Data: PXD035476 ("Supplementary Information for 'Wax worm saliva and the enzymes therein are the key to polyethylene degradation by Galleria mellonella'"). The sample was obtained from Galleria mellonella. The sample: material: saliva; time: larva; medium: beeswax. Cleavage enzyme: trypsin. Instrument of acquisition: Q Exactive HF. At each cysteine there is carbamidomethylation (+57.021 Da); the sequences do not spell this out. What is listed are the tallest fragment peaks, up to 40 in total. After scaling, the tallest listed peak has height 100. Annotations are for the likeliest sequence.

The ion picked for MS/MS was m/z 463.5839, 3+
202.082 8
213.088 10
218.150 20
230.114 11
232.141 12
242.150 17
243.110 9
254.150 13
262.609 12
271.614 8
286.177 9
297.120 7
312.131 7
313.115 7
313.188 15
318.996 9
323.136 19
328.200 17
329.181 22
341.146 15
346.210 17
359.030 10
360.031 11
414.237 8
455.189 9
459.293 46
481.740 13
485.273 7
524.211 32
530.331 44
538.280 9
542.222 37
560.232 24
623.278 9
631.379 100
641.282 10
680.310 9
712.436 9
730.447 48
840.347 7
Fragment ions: 218.15 (y2) | 346.21 (y3) | 459.29 (y4) | 530.33 (y5) | 631.38 (y6) | 730.45 (y7) | 560.23 (b5) | 328.20 (y3-H2O) | 329.18 (y3-NH3) | 712.44 (y7-H2O) | 213.09 (b2-H2O) | 341.15 (b3-H2O) | 455.19 (b4-H2O) | 542.22 (b5-H2O) | 202.08 (int(NS)) | 230.11 (int(TQ)) | 242.15 (int(LQ)) | 243.11 (int(QN)) | 286.18 (int(SVV)) | 313.19 (int(ALQ)) | 414.24 (int(TALQ))
Assignment: ETQNSVVTALQAK
Certainty: confident, 99%
Competing matches: none in contention
Molecular formula: C58H101N17O22 | Monoisotopic mass: 1387.7307 Da | Error: -0.6 ppm | Bonds covered: 7 of 12